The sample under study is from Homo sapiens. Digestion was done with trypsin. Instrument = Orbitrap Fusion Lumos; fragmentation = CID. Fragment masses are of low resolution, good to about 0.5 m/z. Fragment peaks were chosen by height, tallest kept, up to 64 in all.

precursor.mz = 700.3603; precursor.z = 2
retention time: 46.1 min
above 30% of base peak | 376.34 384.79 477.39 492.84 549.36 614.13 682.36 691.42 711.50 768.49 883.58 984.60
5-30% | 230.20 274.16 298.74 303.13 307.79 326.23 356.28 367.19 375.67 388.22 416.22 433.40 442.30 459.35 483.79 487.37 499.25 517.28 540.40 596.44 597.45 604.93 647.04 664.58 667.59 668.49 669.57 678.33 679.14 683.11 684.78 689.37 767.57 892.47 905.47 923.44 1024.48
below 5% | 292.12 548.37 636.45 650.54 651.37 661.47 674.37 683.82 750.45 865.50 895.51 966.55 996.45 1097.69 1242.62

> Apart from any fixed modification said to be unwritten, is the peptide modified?
Yes, modified as follows: acetylation on the N-terminus and a TMT 6/10/11-plex tag on K10.

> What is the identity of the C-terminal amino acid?
Lysine, i.e. K.

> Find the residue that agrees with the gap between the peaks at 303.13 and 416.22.
Here the gap is 113.09, a match for leucine or isoleucine (L/I) with its residue mass of 113.08.

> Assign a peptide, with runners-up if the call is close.
[Acetyl]-MEITDGPHTK[TMT6plex], very strong, 99%

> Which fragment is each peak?
691.42 prec-H2O²⁺
384.79 y5²⁺
768.49 y5
477.39 y2
614.13 y9²⁺
984.60 y7
376.34 y1
549.36 y8²⁺
883.58 y6
711.50 y4
492.84 y7²⁺
1024.48 b9
923.44 b8
303.13 b2
416.22 b3
604.93 y9-H2O²⁺
517.28 b4
442.30 y6²⁺
499.25 b4-H2O
540.40 y8-H2O²⁺
433.40 y6-H2O²⁺
459.35 y2-H2O
388.22 a3
597.45 y3-NH3
596.44 y3-H2O
905.47 b8-H2O
689.37 b6
966.55 y7-H2O
1097.69 y8
895.51 a8
996.45 a9
750.45 y5-H2O
865.50 y6-H2O

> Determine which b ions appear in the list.
b2, b3, b4, b6, b8 and b9.